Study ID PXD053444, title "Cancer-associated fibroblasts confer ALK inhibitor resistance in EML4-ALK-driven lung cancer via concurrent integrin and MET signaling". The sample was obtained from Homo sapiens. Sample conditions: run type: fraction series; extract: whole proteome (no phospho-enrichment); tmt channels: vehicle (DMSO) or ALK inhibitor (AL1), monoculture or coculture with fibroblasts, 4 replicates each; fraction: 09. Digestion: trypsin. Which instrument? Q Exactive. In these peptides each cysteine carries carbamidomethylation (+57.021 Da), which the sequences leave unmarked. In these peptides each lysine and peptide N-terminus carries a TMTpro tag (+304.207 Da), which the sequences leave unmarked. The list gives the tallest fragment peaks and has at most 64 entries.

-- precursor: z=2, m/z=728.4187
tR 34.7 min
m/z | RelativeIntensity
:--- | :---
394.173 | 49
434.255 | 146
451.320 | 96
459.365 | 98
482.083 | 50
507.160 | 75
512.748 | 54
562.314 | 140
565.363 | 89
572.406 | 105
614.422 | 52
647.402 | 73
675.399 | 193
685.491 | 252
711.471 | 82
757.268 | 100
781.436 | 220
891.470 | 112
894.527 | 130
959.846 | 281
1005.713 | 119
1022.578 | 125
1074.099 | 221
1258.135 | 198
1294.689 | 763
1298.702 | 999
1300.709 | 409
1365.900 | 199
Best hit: EQISENK
Conf.: 99%
Error: +0.2 ppm | Bond coverage: 5 of 6 | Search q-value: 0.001 | Protein's organism: Homo sapiens | Observed mass: 1454.823 Da | Residues the ladder does not order: S4-E5
Matched peaks:
| m/z | ion |
|---|---|
| 434.255 | b1 |
| 451.320 | y1 |
| 562.314 | b2 |
| 565.363 | y2 |
| 647.402 | a3 |
| 675.399 | b3 |
| 781.436 | y4 |
| 891.470 | b5 |
| 894.527 | y5 |
| 1022.578 | y6 |